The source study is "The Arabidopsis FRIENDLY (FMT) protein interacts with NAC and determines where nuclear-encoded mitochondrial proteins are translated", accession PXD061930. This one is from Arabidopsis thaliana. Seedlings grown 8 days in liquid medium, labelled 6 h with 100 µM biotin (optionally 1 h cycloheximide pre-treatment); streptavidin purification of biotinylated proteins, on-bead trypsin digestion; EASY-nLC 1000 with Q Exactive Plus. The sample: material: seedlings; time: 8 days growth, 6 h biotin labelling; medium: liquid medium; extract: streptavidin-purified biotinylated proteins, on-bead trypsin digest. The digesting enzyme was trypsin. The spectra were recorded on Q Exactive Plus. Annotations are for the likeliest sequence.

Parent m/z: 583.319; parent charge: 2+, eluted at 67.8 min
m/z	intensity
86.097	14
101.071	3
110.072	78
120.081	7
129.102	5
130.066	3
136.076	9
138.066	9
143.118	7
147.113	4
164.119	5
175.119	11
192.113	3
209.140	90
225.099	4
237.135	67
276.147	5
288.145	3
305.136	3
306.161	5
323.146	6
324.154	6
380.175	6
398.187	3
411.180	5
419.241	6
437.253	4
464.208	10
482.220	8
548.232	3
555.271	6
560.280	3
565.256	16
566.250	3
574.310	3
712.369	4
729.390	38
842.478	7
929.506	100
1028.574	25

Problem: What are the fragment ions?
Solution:
175.12 y1 +R
729.39 y6
842.48 y7 +L
929.51 y8 +S
1028.57 y9 +V
237.14 b2 +HV
437.25 b4 +SL
712.37 y6-NH3
419.24 b4-H2O
209.14 a2
574.31 prec-H2O²⁺
86.10 imm L/I
110.07 imm H

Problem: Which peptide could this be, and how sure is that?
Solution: HVSLPTLNER, high, 99%

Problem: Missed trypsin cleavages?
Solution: No, none.

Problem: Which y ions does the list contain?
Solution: y1, y6, y7, y8 and y9.

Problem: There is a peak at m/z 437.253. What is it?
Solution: m/z 437.253: b4, the first 4 residues (HVSL), charge 1+.